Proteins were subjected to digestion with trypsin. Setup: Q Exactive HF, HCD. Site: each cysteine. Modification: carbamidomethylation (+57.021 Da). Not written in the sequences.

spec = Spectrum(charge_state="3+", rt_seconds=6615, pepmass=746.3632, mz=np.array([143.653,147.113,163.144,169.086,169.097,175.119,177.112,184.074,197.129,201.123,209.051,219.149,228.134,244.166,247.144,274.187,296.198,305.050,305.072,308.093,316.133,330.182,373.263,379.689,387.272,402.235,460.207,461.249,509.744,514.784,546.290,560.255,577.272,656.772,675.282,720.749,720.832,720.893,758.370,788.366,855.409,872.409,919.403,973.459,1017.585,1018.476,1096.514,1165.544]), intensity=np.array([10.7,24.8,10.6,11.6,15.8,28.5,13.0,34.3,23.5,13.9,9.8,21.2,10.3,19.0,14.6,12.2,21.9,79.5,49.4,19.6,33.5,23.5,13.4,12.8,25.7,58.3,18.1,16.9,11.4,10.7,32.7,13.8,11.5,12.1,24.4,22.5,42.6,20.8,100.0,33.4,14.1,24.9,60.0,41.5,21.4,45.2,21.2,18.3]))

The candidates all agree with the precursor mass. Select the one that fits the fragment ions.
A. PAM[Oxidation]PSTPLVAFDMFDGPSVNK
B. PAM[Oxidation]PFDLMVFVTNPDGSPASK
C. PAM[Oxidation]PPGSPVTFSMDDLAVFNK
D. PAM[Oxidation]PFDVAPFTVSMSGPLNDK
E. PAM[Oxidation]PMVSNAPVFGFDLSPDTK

Final answer: B, PAM[Oxidation]PFDLMVFVTNPDGSPASK.

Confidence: secure
Annotation: 147.113 is y1, 169.097 is b2, 201.123 is VT internal, 219.149 is VF-CO internal, 247.144 is VF internal, 316.133 is b3, 379.689 is y8++, 402.235 is y4, 546.290 is y6, 560.255 is b5, 675.282 is b6, 758.370 is y8, 788.366 is b7, 855.409 is b8-CH4SO, 872.409 is y9, 919.403 is b8, 973.459 is y10, 1018.476 is b9, 1165.544 is b10